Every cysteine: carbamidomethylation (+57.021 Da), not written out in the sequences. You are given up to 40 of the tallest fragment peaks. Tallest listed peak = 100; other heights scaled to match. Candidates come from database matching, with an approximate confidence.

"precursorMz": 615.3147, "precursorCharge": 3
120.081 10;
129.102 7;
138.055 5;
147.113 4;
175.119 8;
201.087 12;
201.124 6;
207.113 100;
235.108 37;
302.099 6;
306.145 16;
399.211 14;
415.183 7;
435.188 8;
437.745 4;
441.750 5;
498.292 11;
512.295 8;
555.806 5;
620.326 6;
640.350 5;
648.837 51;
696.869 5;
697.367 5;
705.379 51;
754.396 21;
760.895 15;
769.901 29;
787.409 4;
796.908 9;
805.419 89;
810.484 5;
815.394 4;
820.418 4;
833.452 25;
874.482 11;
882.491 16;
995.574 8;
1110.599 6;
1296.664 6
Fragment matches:
175.119: y1
399.211: y3
512.295: y4
640.350: y5
754.396: y6
882.491: y7
441.750: y7++
995.574: y8
498.292: y8++
1110.599: y9
555.806: y9++
620.326: y10++
1296.664: y11
648.837: y11++
705.379: y12++
769.901: y13++
805.419: y14++
235.108: b2
306.145: b3
435.188: b4
696.869: y12-NH3++
760.895: y13-H2O++
796.908: y14-NH3++
207.113: a2
201.087: internal-AE
201.124: internal-IS
302.099: internal-GED
415.183: internal-LGED
120.081: imm(F)
697.367: y12-NH3++ iso1
Call: SFAELGEDIKNQISHR (confidence 0.99)
PTMs: none
Formula: C79H126N24O27
Calculated mass: 1842.9224 Da
Precursor neutral mass: 1842.922 Da
Stretches of unproven order: S1-F2, S14-H15

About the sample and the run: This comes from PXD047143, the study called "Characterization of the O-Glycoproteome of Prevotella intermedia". Sample: Prevotella intermedia ATCC 25611 = DSM 20706. Sample conditions: strain: ATCC 25611. Digestion was done with trypsin. Mass spectrometer: Orbitrap Fusion Lumos.